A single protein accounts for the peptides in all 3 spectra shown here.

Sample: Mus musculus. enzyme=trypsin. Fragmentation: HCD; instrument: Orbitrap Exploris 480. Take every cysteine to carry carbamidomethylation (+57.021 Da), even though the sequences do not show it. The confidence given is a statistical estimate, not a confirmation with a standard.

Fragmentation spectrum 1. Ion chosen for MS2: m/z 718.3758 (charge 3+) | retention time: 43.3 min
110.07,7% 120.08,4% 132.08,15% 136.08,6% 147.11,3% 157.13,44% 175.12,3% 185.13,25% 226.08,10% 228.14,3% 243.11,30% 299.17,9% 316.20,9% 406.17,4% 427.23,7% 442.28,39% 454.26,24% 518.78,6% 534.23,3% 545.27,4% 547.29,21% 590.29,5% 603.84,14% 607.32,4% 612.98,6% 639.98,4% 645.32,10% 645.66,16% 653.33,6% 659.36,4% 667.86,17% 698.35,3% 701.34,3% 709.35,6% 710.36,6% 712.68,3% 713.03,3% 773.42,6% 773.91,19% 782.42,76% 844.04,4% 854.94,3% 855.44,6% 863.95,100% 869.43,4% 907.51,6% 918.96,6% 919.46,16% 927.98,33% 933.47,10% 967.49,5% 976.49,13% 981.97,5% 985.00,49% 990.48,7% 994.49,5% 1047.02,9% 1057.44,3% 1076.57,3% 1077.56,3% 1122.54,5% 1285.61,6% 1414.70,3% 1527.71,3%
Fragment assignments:
  136.08 imm. Y
  157.13 a2
  175.12 y1
  185.13 b2
  228.14 int LN
  243.11 int NQ
  299.17 b3
  406.17 int NQY
  427.23 b4
  442.28 y4
  454.26 y8++
  518.78 y9++
  534.23 int NQYQ
  547.29 y10++
  590.29 b5
  603.84 y11++
  659.36 y12-NH3++
  667.86 y12++
  773.42 y14-H2O++
  773.91 y14-NH3++
  782.42 y14++
  854.94 y15-H2O++
  855.44 y15-NH3++
  863.95 y15++
  907.51 y8
  919.46 y16-NH3++
  927.98 y16++
  976.49 y17-NH3++
  985.00 y17++
Putative peptide: ALNQYQTQLGEPRPDLGPR, probability 0.99

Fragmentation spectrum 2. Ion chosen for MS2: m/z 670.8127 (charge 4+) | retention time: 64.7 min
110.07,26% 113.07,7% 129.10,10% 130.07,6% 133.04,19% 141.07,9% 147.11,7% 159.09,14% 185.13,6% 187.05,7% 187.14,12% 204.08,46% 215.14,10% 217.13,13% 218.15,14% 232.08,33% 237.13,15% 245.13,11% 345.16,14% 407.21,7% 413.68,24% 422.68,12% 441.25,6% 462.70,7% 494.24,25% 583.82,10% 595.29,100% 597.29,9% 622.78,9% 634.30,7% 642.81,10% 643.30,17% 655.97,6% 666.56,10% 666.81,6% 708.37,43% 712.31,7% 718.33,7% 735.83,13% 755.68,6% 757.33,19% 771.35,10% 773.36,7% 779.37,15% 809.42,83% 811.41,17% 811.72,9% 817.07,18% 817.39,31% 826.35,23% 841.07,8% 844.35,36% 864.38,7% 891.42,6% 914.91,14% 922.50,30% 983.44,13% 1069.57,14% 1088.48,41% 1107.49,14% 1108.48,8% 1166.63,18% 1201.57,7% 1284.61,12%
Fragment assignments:
  110.07 imm. H
  129.10 y1-H2O
  133.04 a1
  147.11 y1
  159.09 imm. W
  204.08 a2
  218.15 y2
  232.08 b2
  345.16 b3
  597.29 b15+++
  622.78 y10++
  655.97 y16+++
  666.56 p-NH3++++
  666.81 p-NH3++++ M+1
  735.83 y12++
  755.68 y18+++
  771.35 y13++
  779.37 y19+++
  817.07 y20+++
  864.38 y14++
  891.42 y7
  914.91 y15++
  983.44 y16++
  1107.49 y9
  1108.48 b18-NH3++
Putative peptide: CALALWHTWAPEHSEQEWTEAK, probability 0.99
Probably mixed in: VHYENNSPFLTITSMTR, 3+, precursor 670.66. Ions: b2 237.13, y3 407.21, y4 494.24, y5 595.29, y6 708.37, b6 757.33, y7 809.42, b7 844.35, y8 922.50, y9 1069.57, b9 1088.48, y10 1166.63, b10 1201.57

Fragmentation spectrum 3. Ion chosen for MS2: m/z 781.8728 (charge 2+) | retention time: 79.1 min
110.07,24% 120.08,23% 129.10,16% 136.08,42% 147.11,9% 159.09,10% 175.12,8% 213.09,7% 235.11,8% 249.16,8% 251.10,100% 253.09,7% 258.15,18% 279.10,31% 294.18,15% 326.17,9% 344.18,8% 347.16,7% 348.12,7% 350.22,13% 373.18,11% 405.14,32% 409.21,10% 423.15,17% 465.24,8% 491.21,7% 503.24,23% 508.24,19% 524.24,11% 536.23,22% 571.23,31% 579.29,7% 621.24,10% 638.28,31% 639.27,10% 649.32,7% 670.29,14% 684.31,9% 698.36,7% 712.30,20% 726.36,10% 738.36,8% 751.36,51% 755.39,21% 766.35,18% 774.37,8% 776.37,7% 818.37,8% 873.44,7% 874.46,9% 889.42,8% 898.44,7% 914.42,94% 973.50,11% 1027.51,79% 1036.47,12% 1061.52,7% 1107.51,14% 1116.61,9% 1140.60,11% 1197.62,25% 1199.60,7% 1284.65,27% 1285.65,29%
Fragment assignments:
  120.08 imm. F
  129.10 y1-H2O
  136.08 imm. Y
  147.11 y1
  251.10 a2
  258.15 int SGL
  279.10 b2
  294.18 y2
  348.12 b3-H2O
  405.14 b4-H2O
  409.21 y3
  423.15 b4
  508.24 a5
  524.24 y4
  536.23 b5
  638.28 y5
  649.32 b6
  751.36 y6
  914.42 y7
  1027.51 y8
  1140.60 y9
  1197.62 y10
  1284.65 y11
  1285.65 y11 M+1
Putative peptide: DYSGLLYLNDDFK, probability 0.99

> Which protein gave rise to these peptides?
Prolyl 3-hydroxylase 3 (P3h3, Q8CG70).

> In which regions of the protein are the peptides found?
ALNQYQTQLGEPRPDLGPR (351-369), DYSGLLYLNDDFK (604-616), CALALWHTWAPEHSEQEWTEAK (663-684).

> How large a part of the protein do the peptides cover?
Residue count: 54 covered of 732 total (7%).